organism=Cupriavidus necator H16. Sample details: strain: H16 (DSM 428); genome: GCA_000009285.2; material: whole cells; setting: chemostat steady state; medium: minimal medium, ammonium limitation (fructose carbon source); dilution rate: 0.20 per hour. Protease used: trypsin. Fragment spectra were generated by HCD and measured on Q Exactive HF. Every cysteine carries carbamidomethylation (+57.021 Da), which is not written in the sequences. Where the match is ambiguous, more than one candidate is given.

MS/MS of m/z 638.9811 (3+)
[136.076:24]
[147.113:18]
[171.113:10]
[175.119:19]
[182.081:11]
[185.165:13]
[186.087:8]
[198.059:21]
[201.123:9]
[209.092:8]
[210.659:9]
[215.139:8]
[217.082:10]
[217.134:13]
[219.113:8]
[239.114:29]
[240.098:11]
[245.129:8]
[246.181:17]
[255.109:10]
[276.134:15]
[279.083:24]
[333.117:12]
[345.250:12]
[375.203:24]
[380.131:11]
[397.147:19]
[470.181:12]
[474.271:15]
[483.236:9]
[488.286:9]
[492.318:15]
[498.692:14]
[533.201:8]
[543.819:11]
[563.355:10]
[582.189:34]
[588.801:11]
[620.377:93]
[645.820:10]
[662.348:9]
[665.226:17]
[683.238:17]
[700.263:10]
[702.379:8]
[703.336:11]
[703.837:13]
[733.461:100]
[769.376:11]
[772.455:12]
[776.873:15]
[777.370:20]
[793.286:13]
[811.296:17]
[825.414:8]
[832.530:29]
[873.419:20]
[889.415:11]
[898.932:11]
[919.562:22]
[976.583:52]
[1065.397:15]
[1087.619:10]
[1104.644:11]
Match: M[Oxidation]MTSDTQQGSVIGAFVVK (confidence 80%); else MM[Oxidation]TSDTQQGSVIGAFVVK (confidence 20%)
The doubt is over which residue is modified.
From protein: ABC-type transporter, periplasmic component: HAAT family (H16_A3630, Q0K5N4)
Residues: 148-165
Protein's organism: Cupriavidus necator
Precursor neutral mass: 1913.921 Da
Peak annotations (first sequence): 147.11 y1, 246.18 y2, 345.25 y3, 492.32 y4, 563.36 y5, 620.38 y6, 733.46 y7, 832.53 y8, 919.56 y9, 976.58 y10, 1104.64 y11, 279.08 b2, 380.13 b3, 582.19 b5, 683.24 b6, 811.30 b7, 1087.62 y11-NH3, 543.82 y11-H2O++, 665.23 b6-H2O, 793.29 b7-H2O, 1065.40 b10-H2O, 171.11 internal IG, 186.09 internal QG, 217.08 internal DT, 219.11 internal AF, 276.13 internal GAF, 375.20 internal GAFV